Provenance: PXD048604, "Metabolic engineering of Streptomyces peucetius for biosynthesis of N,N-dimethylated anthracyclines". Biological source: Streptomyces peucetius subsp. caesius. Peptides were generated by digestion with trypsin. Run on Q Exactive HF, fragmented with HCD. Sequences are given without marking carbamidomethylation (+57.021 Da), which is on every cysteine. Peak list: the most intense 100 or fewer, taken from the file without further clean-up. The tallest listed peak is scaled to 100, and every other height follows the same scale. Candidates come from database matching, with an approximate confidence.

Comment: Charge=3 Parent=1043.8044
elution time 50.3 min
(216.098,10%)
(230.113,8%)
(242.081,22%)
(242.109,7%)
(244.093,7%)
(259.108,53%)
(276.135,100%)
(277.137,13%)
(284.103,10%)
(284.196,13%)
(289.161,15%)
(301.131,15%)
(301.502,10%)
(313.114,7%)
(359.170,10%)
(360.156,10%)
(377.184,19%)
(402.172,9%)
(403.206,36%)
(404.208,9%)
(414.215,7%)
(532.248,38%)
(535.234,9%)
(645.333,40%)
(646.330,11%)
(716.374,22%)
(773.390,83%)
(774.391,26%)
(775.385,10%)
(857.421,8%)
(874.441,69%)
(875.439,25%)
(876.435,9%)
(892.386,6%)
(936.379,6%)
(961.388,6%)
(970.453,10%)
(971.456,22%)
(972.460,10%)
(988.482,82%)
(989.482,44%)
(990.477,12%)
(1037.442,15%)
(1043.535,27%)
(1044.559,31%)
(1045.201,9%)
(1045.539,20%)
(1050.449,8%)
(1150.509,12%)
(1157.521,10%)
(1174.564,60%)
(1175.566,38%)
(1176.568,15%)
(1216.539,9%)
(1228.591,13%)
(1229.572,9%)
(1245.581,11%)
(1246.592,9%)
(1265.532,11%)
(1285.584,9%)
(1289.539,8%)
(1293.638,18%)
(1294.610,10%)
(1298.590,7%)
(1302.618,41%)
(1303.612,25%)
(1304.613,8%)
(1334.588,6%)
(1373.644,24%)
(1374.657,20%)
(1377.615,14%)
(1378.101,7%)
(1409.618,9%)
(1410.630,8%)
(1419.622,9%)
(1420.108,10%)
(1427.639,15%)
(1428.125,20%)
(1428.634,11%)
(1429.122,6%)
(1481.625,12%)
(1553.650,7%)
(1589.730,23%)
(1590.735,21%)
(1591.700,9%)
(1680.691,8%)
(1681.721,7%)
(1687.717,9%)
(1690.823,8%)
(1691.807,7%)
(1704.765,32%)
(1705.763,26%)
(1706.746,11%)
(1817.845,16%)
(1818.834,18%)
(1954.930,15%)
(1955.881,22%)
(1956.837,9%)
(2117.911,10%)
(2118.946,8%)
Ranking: {"FQTSANESFYHIDSEAGAWNTGAIENNR": 0.50, "FQTSANESFYHIDSEAGAWNTGALENNR": 0.50}
Precursor neutral mass: 3128.391 Da
Fragment annotation for the leading candidate: 276.135 = b2; 773.390 = y7; 988.482 = y9; 874.441 = y8; 1174.564 = y10; 259.108 = b2-NH3; 989.482 = y9 isotope; 1302.618 = y12; 645.333 = y5; 1175.566 = y10 isotope; 532.248 = y4; 403.206 = y3; 1704.765 = y16; 774.391 = y7 isotope; 1705.763 = y16 isotope; 875.439 = y8 isotope; 1303.612 = y12 isotope; 1373.644 = y13; 1589.730 = y15; 716.374 = y6; 971.456 = y9-NH3; 1590.735 = y15 isotope; 1374.657 = y13 isotope; 377.184 = b3; 1818.834 = y17 isotope; 1817.845 = y17; 301.131 = int YH; 1954.930 = y18; 289.161 = y2; 1427.639 = y26++; 1176.568 = y10 2nd isotope; 277.137 = b2 isotope; 1157.521 = y10-NH3; 359.170 = b3-H2O; 360.156 = b3-NH3; 972.460 = y9-NH3 isotope; 216.098 = int NT; 1687.717 = y16-NH3; 1285.584 = y12-NH3; 404.208 = y3 isotope; 535.234 = int SFYH; 876.435 = y8 2nd isotope; 1304.613 = y12 2nd isotope; 857.421 = y8-NH3; 230.113 = int QT; 244.093 = int NE; 414.215 = int YHI